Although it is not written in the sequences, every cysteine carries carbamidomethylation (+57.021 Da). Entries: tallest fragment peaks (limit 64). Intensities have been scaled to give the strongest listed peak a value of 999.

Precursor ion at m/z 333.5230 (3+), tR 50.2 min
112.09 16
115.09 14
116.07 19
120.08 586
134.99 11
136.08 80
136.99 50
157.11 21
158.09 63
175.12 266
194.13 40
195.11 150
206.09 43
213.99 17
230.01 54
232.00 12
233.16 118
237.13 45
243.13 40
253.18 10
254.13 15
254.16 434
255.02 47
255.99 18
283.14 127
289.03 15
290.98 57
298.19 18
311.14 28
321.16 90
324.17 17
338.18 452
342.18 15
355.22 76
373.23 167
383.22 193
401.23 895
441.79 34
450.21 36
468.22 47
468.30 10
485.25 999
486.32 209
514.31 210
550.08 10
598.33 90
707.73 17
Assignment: RPFIFYR
ID confidence: near certain, 99%
Molecular formula: C50H71N13O9
Calculated mass: 997.5498 Da
Error: -2.6 ppm
Intensity explained: 85%
From protein: Interleukin-37 (IL37, Q9NZH6)
Residues: 152-158
Order not fixed by the main ion series: R1-P2
Labelled peaks: 112.09 is immonium R-NH3, 120.08 is immonium F, 136.08 is immonium Y, 157.11 is y1-H2O, 158.09 is y1-NH3, 175.12 is y1, 237.13 is b2-NH3, 243.13 is y3++, 254.16 is b2, 283.14 is FY-CO internal, 311.14 is FY internal, 321.16 is y2-NH3, 338.18 is y2, 373.23 is a3, 383.22 is b3-H2O, 401.23 is b3, 468.22 is y3-NH3, 485.25 is y3, 486.32 is a4, 514.31 is b4, 598.33 is y4

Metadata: Sample from Homo sapiens. enzyme=trypsin. Fragmented by HCD.